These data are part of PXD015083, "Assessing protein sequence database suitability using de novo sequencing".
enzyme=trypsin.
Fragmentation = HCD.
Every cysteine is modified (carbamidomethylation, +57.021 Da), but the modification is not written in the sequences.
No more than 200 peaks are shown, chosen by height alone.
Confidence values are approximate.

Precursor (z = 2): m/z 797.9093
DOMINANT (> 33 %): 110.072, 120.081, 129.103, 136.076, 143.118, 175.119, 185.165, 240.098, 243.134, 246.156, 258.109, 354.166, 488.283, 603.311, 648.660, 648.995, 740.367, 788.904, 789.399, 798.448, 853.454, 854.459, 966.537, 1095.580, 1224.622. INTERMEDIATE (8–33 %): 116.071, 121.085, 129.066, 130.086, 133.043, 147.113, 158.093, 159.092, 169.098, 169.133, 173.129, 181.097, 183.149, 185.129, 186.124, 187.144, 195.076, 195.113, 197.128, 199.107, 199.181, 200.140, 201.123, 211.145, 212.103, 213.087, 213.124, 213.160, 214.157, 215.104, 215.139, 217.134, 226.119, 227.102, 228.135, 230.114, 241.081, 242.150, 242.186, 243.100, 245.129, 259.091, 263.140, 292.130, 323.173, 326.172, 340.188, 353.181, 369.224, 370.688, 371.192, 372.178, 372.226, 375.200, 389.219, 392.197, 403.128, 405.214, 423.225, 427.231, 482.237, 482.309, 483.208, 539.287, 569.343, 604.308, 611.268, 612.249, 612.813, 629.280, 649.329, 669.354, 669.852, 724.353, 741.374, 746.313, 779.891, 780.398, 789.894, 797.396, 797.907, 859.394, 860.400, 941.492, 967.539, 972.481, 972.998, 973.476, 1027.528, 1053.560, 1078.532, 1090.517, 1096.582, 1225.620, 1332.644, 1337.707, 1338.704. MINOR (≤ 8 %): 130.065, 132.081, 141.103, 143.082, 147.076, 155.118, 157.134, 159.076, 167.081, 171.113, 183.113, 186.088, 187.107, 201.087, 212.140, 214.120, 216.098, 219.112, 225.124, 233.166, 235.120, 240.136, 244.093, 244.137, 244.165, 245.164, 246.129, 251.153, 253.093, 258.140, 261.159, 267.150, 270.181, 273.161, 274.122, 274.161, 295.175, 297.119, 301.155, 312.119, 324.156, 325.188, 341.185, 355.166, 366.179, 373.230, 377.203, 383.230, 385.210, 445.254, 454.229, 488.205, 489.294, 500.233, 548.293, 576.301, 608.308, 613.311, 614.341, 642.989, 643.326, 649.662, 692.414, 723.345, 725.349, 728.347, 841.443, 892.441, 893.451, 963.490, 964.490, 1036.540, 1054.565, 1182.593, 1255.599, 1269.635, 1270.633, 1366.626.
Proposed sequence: QELEEILHDLEAR
Estimated confidence: very strong, 99%
Modified residues: none; Molecular formula: C68H111N19O25; Calculated mass: 1593.7999 Da; Precursor error: +2.6 ppm; Cleavages seen: 11 of 12; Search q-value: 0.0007; Order not shown by the fragments: Q1-E2
Ion assignments:
110.072,Imm-H
158.093,y1-NH3
175.119,y1
201.087,int EA
215.139,int EL-CO
225.124,int EL-H2O
230.114,a2
240.098,b2-H2O
241.081,b2-NH3
243.134,int EL
244.137,int EL isotope
246.156,y2
251.153,int LH
253.093,int HD
258.109,b2
259.091,int EE
353.181,b3-H2O
354.166,b3-NH3
355.166,b3-NH3 isotope
366.179,int LHD
370.688,y6++
371.192,b3
372.178,int ELE
375.200,y3
427.231,y7++
483.208,b4-NH3
488.283,y4
500.233,b4
539.287,y9-H2O++
548.293,y9++
603.311,y5
604.308,y5 isotope
611.268,b5-H2O
612.249,b5-NH3
612.813,y10++
613.311,y10++ isotope
629.280,b5
669.354,y11++
669.852,y11++ isotope
723.345,y6-NH3
724.353,b6-H2O
740.367,y6
741.374,y6 isotope
788.904,precursor-H2O++
789.399,precursor-NH3++
789.894,precursor-NH3++ isotope
797.907,precursor++
853.454,y7
854.459,y7 isotope
966.537,y8
967.539,y8 isotope
1095.580,y9
1096.582,y9 isotope
1224.622,y10
1225.620,y10 isotope
1332.644,b11-NH3
1337.707,y11
1338.704,y11 isotope